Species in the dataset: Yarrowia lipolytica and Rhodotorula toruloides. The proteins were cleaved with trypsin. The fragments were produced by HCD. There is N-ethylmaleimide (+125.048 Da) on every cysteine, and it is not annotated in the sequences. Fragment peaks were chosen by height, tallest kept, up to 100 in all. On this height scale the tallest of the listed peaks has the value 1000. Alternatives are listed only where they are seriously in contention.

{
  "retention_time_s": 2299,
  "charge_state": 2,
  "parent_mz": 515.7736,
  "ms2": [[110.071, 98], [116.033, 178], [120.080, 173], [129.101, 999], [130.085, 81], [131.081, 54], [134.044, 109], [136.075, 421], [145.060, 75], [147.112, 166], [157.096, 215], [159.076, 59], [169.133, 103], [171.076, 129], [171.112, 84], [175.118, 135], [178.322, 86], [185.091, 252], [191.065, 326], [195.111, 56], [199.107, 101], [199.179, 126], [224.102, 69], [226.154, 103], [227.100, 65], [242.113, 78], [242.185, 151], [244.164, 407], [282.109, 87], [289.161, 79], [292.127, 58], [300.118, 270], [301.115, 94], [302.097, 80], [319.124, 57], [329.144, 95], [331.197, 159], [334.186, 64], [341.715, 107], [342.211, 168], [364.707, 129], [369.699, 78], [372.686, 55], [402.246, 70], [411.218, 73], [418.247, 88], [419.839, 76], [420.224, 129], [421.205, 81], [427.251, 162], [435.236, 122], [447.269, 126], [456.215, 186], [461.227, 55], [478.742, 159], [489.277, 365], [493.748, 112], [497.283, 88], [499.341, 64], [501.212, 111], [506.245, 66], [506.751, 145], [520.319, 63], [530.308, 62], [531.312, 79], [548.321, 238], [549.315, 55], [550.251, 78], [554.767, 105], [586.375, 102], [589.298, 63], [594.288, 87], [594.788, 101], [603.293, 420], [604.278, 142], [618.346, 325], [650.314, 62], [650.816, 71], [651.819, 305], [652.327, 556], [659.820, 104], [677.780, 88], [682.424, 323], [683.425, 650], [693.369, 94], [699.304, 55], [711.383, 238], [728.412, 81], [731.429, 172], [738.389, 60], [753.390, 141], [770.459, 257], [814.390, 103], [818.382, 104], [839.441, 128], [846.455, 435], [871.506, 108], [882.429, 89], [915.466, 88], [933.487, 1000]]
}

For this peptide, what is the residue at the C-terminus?
Lysine [K].

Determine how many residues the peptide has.
Its length is 10 residues.

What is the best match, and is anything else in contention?
PSDLSSLSPK
Chance of being right: 99%
Alternative assignments: n/a

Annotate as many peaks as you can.
y1-H2O (129.10), y1-NH3 (130.09), y1 (147.11), a2 (157.10), b2 (185.09), y2-H2O (226.15), y2 (244.16), b3-H2O (282.11), b3 (300.12), y3 (331.20), y4-NH3 (427.25), y5 (531.31), y6 (618.35), y7 (731.43), y8 (846.46), y9 (933.49)

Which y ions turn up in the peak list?
y1, y2, y3, y5, y6, y7, y8 and y9.